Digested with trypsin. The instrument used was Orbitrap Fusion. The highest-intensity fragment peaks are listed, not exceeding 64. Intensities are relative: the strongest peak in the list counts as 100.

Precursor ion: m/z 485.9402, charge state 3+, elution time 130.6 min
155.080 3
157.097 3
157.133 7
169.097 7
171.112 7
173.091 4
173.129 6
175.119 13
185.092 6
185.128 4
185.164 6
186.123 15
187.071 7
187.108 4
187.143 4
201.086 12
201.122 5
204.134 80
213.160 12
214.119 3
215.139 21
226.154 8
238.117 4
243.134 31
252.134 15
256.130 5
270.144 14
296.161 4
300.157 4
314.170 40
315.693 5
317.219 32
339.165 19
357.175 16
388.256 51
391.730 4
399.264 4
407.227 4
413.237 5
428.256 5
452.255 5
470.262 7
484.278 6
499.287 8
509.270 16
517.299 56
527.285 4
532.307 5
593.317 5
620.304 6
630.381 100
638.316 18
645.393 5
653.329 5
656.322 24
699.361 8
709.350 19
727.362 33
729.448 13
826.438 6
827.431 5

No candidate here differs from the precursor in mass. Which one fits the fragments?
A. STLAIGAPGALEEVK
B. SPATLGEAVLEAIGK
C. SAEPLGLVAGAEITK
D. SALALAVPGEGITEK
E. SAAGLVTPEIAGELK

B (SPATLGEAVLEAIGK).

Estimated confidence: 99%
Fragment annotation:
155.080	int AT-H2O
157.097	a_2
157.133	int AI-CO
169.097	int PA
171.112	int LG
173.091	int AT
185.092	b_2
185.128	int AI
185.164	int VL-CO
186.123	y_2-H2O
187.071	int GE
187.108	y_2-NH3
187.143	int TL-CO
201.086	int EA
204.134	y_2
213.160	int VL
215.139	int TL
238.117	b_3-H2O
243.134	int LE
252.134	int PAT-H2O
256.130	b_3
270.144	int PAT
296.161	int LEA-H2O
300.157	int LGE
314.170	int LEA
315.693	y_6^2+
317.219	y_3
339.165	b_4-H2O
357.175	b_4
388.256	y_4
413.237	int EAVL
452.255	b_5-H2O
470.262	b_5
499.287	y_5-H2O
509.270	b_6-H2O
517.299	y_5
527.285	b_6
630.381	y_6
638.316	b_7-H2O
656.322	b_7
709.350	b_8-H2O
727.362	b_8
729.448	y_7
826.438	b_9